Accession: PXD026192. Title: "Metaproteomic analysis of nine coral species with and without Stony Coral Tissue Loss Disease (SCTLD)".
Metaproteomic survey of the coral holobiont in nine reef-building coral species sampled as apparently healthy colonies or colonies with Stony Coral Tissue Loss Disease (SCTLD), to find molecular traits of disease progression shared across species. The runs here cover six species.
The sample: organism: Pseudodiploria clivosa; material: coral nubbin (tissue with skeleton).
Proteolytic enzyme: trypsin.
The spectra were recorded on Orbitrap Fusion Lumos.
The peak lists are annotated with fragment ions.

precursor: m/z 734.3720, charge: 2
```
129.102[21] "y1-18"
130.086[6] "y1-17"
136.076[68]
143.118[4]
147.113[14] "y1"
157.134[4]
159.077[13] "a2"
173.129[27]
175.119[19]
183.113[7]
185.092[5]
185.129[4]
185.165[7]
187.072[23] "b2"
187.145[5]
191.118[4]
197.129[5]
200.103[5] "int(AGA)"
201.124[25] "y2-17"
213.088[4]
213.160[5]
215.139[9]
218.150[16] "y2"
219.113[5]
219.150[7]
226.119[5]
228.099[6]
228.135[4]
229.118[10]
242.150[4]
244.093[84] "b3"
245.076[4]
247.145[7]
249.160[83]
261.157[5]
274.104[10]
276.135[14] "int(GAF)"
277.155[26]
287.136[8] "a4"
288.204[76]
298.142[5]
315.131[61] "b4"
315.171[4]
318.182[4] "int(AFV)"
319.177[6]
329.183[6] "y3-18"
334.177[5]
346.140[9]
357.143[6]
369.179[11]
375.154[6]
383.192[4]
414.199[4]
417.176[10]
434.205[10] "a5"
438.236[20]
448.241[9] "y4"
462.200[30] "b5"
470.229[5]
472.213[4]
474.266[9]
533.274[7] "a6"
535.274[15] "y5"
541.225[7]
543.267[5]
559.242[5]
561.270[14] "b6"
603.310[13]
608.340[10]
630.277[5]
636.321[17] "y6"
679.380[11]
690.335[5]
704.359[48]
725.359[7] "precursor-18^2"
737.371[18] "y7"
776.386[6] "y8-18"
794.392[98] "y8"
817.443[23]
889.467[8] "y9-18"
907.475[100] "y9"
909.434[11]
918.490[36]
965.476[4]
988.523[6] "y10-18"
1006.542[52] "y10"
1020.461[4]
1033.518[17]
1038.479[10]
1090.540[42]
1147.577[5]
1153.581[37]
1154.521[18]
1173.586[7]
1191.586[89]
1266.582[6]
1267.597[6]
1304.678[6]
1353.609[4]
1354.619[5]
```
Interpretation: N[+0.9840]AGAFVIGTTSTEAK
Confidence in the match: firm, 99%
Alternative assignments: none
Formula: C63H102N16O24
Calculated monoisotopic mass: 1466.7253 Da
Measured neutral mass: 1466.729 Da